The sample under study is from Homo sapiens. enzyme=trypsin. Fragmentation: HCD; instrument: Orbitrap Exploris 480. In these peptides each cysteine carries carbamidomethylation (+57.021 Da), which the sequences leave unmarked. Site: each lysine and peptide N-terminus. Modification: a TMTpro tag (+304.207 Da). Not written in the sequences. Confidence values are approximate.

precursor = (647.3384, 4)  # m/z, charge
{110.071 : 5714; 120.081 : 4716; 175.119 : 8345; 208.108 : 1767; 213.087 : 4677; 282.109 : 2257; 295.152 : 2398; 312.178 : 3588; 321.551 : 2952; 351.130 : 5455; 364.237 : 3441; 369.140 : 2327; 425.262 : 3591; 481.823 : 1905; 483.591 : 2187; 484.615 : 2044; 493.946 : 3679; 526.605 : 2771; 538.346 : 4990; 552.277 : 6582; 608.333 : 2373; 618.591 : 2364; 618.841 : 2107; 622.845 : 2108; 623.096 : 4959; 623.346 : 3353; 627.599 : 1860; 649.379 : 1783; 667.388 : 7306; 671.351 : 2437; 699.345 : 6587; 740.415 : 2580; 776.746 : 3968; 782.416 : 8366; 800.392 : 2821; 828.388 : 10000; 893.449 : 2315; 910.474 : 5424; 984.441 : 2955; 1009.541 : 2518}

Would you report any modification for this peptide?
Yes, the peptide has phosphorylation on S3.

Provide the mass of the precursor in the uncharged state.
From (m/z − 1.00728) × 4 we get 2585.324 Da.

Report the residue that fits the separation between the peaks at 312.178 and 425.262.
Measured gap 113.084 versus residue mass 113.084: a match to leucine or isoleucine (L/I).

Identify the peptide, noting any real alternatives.
1) RKS[Phospho]QMEEVQDELIHR (confidence 99%)

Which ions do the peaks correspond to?
y6	782.416
y1	175.119
y5	667.388
immonium H	110.071
y7	910.474
y4	538.346
precursor-98(4+) M+1	623.096
y3	425.262
y2	312.178
int LIH	364.237
precursor-98(4+) M+2	623.346
b7(3+)	526.605
b7-98(2+)	740.415
y8	1009.541
y2-17	295.152
y7-17	893.449
b6(3+)	483.591
precursor-98(4+)	622.845
b3-98(2+)	481.823
y5-18	649.379

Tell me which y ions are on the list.
y1, y2, y3, y4, y5, y6, y7 and y8.

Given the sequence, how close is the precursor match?
The computed m/z is 647.3393; the error is therefore -1.4 ppm.

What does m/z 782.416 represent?
What appears at m/z 782.416 is y6, namely the last 6 residues (DELIHR), charge 1+.